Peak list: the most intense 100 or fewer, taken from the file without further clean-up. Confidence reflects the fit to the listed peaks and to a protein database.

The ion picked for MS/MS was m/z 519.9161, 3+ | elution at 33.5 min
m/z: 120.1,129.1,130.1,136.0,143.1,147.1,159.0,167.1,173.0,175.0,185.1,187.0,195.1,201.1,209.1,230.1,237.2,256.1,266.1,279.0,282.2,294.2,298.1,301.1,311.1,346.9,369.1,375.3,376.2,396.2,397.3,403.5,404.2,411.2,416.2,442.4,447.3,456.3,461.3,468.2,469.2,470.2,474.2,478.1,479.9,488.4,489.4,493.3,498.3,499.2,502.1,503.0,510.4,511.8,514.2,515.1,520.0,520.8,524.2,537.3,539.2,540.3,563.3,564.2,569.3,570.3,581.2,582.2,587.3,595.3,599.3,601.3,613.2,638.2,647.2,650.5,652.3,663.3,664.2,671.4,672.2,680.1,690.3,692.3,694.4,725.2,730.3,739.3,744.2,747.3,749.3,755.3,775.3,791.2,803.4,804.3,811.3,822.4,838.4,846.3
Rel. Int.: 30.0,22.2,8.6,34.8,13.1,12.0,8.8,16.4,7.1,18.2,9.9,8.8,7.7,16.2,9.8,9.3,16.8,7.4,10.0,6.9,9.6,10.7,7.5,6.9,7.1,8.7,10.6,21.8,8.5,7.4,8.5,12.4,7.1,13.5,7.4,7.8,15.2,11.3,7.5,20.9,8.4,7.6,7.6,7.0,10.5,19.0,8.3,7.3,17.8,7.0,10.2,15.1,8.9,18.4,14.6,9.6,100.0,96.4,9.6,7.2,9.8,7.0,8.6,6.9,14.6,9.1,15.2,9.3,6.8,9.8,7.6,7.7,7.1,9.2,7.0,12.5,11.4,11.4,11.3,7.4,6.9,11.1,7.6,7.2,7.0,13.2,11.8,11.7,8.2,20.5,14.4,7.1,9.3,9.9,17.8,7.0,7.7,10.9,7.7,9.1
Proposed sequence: QEYDESGPAIVH[+57.0215]R
ID confidence: 75%
Fragment matches: 136.0: Imm-Y | 375.3: y6++ | 468.2: y3+ | 511.8: y9++ | 175.0: y1+ | 447.3: y8++ | 581.2: y4+ | 569.3: y10++ | 514.2: parent-H2O+++ | 749.3: y6+ | 652.3: y5+ | 369.1: y2+ | 595.3: b11++ | 230.1: a2+ | 563.3: y4-H2O+ | 469.2: y3+ M+1 | 692.3: b12++ | 647.2: b5-H2O+

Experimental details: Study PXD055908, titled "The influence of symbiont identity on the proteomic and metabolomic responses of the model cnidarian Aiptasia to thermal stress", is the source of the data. In terms of species, the sample is from Exaiptasia diaphana. Recorded for this sample: material: host tissue fraction (symbionts removed). The protease used was trypsin. Fragment spectra were generated by HCD and measured on Orbitrap Fusion Lumos. Fragment m/z values are accurate only to about 0.5.